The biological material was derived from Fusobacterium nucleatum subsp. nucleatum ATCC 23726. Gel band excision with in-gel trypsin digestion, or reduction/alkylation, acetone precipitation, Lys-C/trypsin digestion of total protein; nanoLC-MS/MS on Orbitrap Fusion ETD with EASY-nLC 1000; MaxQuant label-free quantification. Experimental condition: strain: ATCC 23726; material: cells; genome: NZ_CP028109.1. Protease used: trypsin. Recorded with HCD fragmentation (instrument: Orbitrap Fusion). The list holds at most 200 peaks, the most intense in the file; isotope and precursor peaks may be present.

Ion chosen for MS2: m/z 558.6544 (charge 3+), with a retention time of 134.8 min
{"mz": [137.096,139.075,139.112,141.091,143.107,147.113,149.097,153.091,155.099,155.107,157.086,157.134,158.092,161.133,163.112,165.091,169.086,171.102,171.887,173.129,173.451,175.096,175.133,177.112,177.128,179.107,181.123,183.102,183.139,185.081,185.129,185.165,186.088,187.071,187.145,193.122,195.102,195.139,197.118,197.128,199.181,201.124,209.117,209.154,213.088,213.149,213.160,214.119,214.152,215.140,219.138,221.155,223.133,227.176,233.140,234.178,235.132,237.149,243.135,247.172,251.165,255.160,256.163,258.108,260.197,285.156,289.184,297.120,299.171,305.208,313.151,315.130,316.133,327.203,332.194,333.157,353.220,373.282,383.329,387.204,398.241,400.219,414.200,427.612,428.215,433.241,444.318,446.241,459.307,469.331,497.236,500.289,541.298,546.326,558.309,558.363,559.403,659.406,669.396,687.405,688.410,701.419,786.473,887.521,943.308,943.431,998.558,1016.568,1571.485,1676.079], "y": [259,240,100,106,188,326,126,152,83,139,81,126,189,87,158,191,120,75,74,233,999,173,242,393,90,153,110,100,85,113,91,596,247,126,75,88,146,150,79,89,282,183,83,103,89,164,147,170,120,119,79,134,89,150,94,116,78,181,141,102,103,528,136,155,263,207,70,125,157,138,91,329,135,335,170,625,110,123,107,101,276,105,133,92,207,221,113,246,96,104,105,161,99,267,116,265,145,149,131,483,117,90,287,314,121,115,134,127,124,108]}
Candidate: LVNAFLETVENALLK
Estimated confidence: 99%
Alternative assignments: none close
Molecular formula: C77H128N18O23; Monoisotopic mass: 1672.9400 Da; Explained intensity: 32%; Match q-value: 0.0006; Source protein: DNA-binding protein HU 1 (hupA, D5RAC4); Protein positions: 24-38; Observed mass: 1672.941 Da
Peak identities: y1 147.113 | y2 260.197 | y3 373.282 | y3²⁺ 187.145 | y4 444.318 | y6 687.405 | y7 786.473 | y8 887.521 | y9 1016.568 | b2 213.160 | b3 327.203 | b4 398.241 | y6-H2O 669.396 | y9-H2O 998.558 | a2 185.165 | VNA internal 285.156 | ENA-H2O internal 297.120 | NAL internal 299.171 | ENA internal 315.130 | NAF internal 333.157 | VENA internal 414.200 | ENAL internal 428.215 | NAFL internal 446.241 | ENA internal 13C 316.133 | y6 13C 688.410